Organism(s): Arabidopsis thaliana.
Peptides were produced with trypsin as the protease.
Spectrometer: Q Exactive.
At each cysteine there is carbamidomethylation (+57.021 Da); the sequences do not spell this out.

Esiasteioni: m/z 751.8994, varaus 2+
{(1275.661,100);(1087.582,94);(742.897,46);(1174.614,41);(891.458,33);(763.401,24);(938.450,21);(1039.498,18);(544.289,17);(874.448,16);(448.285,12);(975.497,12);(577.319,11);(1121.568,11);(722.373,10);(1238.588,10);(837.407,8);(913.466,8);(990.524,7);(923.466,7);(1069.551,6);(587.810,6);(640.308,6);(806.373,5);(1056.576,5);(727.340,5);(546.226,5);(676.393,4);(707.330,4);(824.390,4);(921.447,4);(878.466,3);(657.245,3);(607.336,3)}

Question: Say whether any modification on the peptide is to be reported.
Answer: None to report.

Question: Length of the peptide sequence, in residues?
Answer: Residues: 13.

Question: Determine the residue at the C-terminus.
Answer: Lysine [K].

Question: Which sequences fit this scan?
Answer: QVTSPVQWETTVK (99%)

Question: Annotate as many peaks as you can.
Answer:
  577.319 y5
  763.401 y6
  891.458 y7
  990.524 y8
  1087.582 y9
  544.289 y9^2
  1174.614 y10
  587.810 y10^2
  1275.661 y11
  742.897 p-H2O^2
  640.308 int. PVQWE

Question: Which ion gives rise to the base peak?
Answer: That's y11 at m/z 1275.661, in other words the last 11 residues (TSPVQWETTVK), charge 1+.

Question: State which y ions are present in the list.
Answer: y5, y6, y7, y8, y9, y10 and y11.

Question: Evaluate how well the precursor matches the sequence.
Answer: The theoretical m/z is 751.8961, which gives an error of +4.4 ppm.

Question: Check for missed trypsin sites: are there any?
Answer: No, none.